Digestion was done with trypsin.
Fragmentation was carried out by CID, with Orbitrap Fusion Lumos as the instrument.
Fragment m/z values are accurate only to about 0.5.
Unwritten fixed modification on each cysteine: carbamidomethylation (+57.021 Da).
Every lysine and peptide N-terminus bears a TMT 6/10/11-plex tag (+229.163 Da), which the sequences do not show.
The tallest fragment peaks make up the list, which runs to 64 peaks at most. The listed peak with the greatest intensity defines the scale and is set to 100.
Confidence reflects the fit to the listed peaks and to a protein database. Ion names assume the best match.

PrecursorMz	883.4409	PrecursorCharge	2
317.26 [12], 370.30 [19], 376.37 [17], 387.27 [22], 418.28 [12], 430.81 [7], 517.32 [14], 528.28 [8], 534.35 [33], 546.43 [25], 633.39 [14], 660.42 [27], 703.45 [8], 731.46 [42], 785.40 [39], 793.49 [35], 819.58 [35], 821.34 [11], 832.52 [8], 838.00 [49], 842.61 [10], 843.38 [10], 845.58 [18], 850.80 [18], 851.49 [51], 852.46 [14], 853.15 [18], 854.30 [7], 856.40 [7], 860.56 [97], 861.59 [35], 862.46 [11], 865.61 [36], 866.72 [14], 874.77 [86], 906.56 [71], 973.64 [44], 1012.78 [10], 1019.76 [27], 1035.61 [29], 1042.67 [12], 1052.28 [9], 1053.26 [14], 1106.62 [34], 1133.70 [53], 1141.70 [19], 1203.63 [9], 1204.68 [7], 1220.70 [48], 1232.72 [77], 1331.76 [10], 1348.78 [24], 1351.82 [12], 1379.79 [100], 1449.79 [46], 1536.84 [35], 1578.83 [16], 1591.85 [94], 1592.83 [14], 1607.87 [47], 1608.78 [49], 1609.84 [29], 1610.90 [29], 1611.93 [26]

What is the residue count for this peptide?
Residue count: 13.

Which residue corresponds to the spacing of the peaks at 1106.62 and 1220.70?
The match is asparagine (N): gap 114.08, residue mass 114.04.

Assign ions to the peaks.
  317.26 b1
  370.30 y3-17
  387.27 y3
  418.28 b2
  430.81 b6(2+)
  517.32 y4-17
  528.28 b3-18
  534.35 y4
  546.43 b3
  633.39 y5
  660.42 b4
  703.45 a5
  731.46 b5
  793.49 y6
  832.52 a6
  842.61 b6-18
  860.56 b6
  861.59 b6+i
  874.77 prec-18(2+)
  906.56 y7
  973.64 b7
  1035.61 y8
  1106.62 y9
  1133.70 b8
  1203.63 y10-17
  1220.70 y10
  1232.72 b9
  1331.76 y11-17
  1348.78 y11
  1351.82 a10
  1379.79 b10
  1449.79 y12
  1591.85 b12
  1592.83 b12+i

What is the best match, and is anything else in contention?
STQNAELCVFPDR (confidence 0.99)